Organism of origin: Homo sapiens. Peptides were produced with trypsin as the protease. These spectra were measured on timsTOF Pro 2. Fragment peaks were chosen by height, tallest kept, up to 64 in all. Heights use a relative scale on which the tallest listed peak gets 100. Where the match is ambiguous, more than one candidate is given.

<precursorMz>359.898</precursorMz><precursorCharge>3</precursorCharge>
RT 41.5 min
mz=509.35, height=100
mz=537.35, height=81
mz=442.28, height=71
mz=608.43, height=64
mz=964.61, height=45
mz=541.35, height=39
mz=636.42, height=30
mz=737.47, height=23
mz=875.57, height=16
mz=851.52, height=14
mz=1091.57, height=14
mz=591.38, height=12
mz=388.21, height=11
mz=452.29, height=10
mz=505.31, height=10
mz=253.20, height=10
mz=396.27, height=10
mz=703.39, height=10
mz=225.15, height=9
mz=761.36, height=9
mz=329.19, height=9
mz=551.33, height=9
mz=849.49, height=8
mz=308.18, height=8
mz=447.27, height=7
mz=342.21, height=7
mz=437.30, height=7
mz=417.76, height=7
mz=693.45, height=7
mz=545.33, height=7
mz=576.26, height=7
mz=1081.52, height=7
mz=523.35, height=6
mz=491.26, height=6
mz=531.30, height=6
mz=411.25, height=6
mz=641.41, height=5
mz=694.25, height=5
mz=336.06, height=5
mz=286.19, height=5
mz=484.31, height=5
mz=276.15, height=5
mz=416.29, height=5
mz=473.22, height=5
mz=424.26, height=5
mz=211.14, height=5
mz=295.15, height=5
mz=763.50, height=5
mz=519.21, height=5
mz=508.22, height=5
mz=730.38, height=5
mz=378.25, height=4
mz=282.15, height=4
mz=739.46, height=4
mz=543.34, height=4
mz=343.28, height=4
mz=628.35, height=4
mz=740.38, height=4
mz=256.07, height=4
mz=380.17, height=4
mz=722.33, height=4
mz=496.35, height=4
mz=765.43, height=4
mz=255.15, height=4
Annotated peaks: y2-NH3 = 255.15; y3 = 329.19; y4 = 442.28; b9++ = 452.29; a5 = 509.35; b5 = 537.35; y5 = 541.35; a6 = 608.43; b6 = 636.42; y7 = 737.47; y9 = 964.61
ID: LARPVVLGPR [secure]
Modifications: none | Matched intensity: 58% | Bond coverage: 6 of 9 | Observed mass: 1076.672 Da